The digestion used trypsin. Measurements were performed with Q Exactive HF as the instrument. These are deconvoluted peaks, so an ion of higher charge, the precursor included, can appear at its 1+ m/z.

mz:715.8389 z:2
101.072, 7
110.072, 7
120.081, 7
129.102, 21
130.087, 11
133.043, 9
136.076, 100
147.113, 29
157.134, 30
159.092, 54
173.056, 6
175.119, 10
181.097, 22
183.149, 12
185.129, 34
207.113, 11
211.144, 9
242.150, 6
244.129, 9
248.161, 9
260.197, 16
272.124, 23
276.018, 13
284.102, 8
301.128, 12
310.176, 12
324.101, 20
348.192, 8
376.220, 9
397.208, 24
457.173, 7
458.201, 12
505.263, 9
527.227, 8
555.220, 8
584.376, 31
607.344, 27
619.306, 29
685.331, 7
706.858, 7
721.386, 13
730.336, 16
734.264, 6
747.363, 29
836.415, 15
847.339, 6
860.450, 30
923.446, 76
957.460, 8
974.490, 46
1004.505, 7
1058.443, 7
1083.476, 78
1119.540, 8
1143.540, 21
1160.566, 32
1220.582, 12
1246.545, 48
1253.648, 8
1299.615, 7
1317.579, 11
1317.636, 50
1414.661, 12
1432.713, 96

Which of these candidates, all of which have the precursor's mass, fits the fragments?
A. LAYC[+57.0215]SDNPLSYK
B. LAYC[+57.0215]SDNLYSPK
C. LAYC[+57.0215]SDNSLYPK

Option A. Matched b and y ions per candidate: 12 for A, 10 for B and 10 for C.

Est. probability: 90%
Explained peaks:
y1-H2O	129.102
y1-NH3	130.087
C(cam) immonium	133.043
Y immonium	136.076
y1	147.113
a2	157.134
b2	185.129
y2	310.176
b3	348.192
y3	397.208
y5	607.344
y6	721.386
y7	836.415
y8	923.446
y9	1083.476
y10	1246.545
y11	1317.579